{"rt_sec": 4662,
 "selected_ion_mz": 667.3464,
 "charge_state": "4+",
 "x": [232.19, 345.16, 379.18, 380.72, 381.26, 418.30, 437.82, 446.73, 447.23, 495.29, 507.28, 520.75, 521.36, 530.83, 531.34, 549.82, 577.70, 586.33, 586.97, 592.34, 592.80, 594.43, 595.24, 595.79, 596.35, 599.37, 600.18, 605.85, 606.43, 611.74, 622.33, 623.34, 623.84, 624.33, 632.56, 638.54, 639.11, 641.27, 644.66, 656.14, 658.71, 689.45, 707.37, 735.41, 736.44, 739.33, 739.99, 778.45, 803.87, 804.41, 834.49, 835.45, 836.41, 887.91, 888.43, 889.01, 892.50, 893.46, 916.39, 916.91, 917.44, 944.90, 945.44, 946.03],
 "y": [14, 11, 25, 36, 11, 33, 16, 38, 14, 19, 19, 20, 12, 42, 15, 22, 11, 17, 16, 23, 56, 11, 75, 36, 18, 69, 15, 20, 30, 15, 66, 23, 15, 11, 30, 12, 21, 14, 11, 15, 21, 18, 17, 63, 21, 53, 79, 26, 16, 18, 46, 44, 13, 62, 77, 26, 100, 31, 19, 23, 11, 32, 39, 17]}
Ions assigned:
y2 +GR 232.19
y3 +F 379.18
y4 +Q 507.28
y5 +D 622.33
y6 +L 735.41
y7 +V 834.49
y14++ 739.33
y15++ +E 804.41
y17++ +PA 888.43
y18++ +G 916.39
y19++ +G 945.44
b3 +(tmtpro)-ETA 606.43
b4 +T 707.37
b5 +A 778.45
b7 +GG 892.50
b4-H2O 689.45
y5 iso1 623.34
y6 iso1 736.44
b7 iso1 893.46
Proposed peptide: (tmtpro)-ETATAGGPAEGTPSTSLVLDQFGR, probability 0.99
Formula: C108[13C]7H185N29[15N]2O41; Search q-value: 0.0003; Neutral mass: 2665.356 Da; Residues whose order the peaks leave open: E1-A3, P8-A9, G11-L17, G23-R24

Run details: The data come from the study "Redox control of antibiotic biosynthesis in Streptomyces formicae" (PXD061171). Biological source: Streptomyces formicae. Digestion enzyme: trypsin. Spectra were recorded on Orbitrap Eclipse using CID fragmentation. Low-resolution MS/MS; allow 0.5 m/z on fragment masses.